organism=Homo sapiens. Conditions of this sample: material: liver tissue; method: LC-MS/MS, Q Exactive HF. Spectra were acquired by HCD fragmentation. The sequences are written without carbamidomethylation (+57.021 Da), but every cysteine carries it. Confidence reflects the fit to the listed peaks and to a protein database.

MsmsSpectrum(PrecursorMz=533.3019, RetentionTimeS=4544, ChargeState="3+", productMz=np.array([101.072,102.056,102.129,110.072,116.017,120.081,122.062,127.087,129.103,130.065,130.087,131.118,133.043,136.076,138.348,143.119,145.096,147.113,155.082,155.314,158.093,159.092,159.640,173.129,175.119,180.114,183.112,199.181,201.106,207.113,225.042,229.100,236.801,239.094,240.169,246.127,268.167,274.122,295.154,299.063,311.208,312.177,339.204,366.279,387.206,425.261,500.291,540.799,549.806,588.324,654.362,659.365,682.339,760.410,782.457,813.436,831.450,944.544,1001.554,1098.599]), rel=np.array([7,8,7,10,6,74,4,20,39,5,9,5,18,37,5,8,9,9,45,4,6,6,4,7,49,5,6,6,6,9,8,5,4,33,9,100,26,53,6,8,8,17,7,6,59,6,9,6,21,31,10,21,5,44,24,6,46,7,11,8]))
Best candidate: CLLIPGLATAYIHR - 99%
PTMs: only the fixed ones
Molecular formula: C73H120N20O18S
Intensity explained: 65%
Backbone bonds with an ion: 12 of 13
Measured neutral mass: 1596.884 Da
Fragment assignments:
175.119 → y1
312.177 → y2
425.261 → y3
588.324 → y4
659.365 → y5
760.410 → y6
831.450 → y7
1001.554 → y9
1098.599 → y10
549.806 → y10²⁺
274.122 → b2
387.206 → b3
500.291 → b4
654.362 → b6
158.093 → y1-NH3
295.154 → y2-NH3
813.436 → y7-H2O
540.799 → y10-H2O²⁺
133.043 → a1
246.127 → a2
127.087 → PG-CO internal
155.082 → PG internal
268.167 → IPG internal
339.204 → PGLA internal
110.072 → imm. H
136.076 → imm. Y